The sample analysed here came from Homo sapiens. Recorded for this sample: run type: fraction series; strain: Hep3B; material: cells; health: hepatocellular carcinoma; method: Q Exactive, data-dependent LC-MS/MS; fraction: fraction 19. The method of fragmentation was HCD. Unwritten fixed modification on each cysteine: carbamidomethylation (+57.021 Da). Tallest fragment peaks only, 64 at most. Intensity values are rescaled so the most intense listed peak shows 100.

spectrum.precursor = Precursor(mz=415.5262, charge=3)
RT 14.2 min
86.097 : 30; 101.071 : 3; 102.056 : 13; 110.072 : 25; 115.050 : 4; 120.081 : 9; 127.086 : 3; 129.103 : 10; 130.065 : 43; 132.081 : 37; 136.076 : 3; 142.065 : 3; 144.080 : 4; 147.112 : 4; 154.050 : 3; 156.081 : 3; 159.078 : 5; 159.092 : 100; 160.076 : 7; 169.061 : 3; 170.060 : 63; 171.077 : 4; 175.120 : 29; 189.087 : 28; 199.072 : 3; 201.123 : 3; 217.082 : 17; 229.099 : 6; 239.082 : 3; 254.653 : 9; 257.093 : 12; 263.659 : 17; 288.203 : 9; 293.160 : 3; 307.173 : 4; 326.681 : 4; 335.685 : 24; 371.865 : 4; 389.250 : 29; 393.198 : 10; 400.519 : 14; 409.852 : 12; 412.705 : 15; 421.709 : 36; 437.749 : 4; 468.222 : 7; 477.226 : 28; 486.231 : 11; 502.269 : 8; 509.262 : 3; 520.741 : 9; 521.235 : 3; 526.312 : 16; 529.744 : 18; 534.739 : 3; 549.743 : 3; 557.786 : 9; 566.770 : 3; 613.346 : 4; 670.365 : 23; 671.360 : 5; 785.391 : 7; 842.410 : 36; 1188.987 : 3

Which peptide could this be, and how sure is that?
WSEGN(+0.98)GSHTIR (confidence 0.99)

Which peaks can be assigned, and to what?
immonium L/I at 86.097, immonium E at 102.056, immonium H at 110.072, immonium W at 159.092, y1 at 175.120, int. SE-28 at 189.087, int. SE-18 at 199.072, int. SE at 217.082, y4-18^2 at 254.653, y4^2 at 263.659, y2 at 288.203, y5^2 at 307.173, y6-18^2 at 326.681, y6^2 at 335.685, y3 at 389.250, y7^2 at 393.198, prec-17^3 at 409.852, y8-18^2 at 412.705, y8^2 at 421.709, y9-18^2 at 477.226, y9^2 at 486.231, y10-18^2 at 520.741, y10-17^2 at 521.235, y4 at 526.312, y10^2 at 529.744, y5 at 613.346, y6 at 670.365, y7 at 785.391, y8 at 842.410

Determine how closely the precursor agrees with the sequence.
The calculated m/z equals 415.5267; accordingly, the error equals -1.1 ppm.